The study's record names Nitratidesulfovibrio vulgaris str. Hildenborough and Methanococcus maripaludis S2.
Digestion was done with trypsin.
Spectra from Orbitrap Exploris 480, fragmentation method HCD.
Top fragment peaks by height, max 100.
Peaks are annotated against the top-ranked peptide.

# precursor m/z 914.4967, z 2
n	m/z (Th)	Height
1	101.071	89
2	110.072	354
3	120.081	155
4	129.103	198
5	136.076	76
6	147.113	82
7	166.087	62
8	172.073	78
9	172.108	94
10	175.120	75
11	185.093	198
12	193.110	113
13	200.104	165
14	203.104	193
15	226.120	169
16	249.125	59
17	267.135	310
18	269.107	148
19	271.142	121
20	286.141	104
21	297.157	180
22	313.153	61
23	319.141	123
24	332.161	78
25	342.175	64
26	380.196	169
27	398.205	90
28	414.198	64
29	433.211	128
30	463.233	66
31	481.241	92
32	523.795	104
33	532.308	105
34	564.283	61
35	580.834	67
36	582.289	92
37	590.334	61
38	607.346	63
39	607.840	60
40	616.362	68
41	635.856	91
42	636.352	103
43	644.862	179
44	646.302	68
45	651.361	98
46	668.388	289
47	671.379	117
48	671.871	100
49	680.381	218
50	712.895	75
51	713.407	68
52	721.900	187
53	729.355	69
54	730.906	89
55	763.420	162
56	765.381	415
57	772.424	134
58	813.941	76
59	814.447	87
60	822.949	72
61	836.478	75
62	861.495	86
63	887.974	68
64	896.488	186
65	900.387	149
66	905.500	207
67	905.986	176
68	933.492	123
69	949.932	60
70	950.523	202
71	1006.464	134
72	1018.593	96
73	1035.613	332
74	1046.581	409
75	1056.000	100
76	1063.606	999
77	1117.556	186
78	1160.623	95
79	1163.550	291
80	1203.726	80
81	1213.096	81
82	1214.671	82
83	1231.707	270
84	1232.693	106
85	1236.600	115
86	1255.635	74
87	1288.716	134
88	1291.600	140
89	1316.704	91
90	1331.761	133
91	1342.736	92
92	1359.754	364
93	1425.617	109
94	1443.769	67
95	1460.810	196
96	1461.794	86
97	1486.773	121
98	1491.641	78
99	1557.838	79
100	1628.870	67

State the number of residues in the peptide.
Peptide length = 19 residues.

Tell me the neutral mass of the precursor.
Evaluating 2 × (m/z − 1.00728) gives 1826.979 Da.

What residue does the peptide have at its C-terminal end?
Phenylalanine, F.

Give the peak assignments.
101.071 (a1), 120.081 (imm(F)), 166.087 (y1), 172.108 (a2), 185.093 (internal-TT-H2O), 200.104 (b2), 203.104 (internal-TT), 226.120 (internal-PAG), 249.125 (y2-H2O), 267.135 (y2), 271.142 (b3), 297.157 (internal-PAGA), 342.175 (b4), 398.205 (internal-PAGAT), 523.795 (b11-NH3++), 532.308 (b11++), 580.834 (b12++), 607.346 (b13-H2O++), 607.840 (b13-NH3++), 635.856 (b14-H2O++), 636.352 (b14-NH3++), 644.862 (b14++), 651.361 (b7-NH3), 668.388 (b7), 671.379 (b15-H2O++), 671.871 (b15-NH3++), 680.381 (b15++), 721.900 (b16-H2O++), 730.906 (b16++), 765.381 (y8), 772.424 (b17-H2O++), 822.949 (b18-H2O++), 836.478 (b9), 905.986 (p-NH3++), 933.492 (b10-NH3), 950.523 (b10), 1035.613 (a11), 1046.581 (b11-NH3), 1063.606 (b11), 1214.671 (b13-NH3), 1231.707 (b13), 1288.716 (b14), 1316.704 (y13), 1331.761 (a15), 1342.736 (b15-NH3), 1359.754 (b15), 1443.769 (b16-NH3), 1460.810 (b16), 1557.838 (y16), 1628.870 (y17)

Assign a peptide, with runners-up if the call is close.
QAAAGLRPANLPAGATTTF
How sure: 0.99
Not ruled out: n/a

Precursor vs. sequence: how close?
Theoretical m/z = 914.4892, thus error = +8.2 ppm.

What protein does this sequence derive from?
Porin (DVU_0799, Q72DY0, Nitratidesulfovibrio vulgaris), residues 226 to 244.

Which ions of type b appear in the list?
b2, b3, b4, b7, b9, b10, b11, b12, b13, b14, b15 and b16.

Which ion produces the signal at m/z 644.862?
Peak m/z 644.862 -> b14++: the first 14 residues (QAAAGLRPANLPAG), charge 2+.